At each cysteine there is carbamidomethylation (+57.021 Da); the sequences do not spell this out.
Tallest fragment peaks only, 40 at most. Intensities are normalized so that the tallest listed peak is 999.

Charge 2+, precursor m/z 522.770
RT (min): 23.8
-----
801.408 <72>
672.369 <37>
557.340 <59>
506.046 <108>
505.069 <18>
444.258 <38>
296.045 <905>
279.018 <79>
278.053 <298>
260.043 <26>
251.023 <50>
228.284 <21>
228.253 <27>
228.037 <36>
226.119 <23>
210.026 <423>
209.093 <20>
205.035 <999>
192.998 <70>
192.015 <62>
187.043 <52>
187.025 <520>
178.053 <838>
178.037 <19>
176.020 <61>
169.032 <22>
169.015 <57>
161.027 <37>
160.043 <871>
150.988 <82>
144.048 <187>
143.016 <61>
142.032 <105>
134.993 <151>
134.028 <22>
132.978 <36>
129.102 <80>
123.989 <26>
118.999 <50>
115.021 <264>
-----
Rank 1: DKEDLPATR
Assignment confidence: 85%
Competing matches: anything else (15%)
PTMs: none; Elemental formula: C43H73N13O17; Monoisotopic mass: 1043.5247 Da; Measured neutral mass: 1043.525 Da; Order not shown by the fragments: D1-K2, P6-R9
Fragment ions:
226.12,b2-H2O
444.26,y4
557.34,y5
672.37,y6
801.41,y7

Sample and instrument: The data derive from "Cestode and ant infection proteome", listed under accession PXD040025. Organism: Temnothorax nylanderi. Haemolymph in ammonium bicarbonate, reduced (DTT), alkylated (iodoacetamide), LysC/trypsin digested, C18 StageTip; nanoLC 50 cm C18, 90 min gradient, Orbitrap Exploris 480 Top20 DDA with HCD. The proteins were cleaved with trypsin. The fragmentation method was HCD.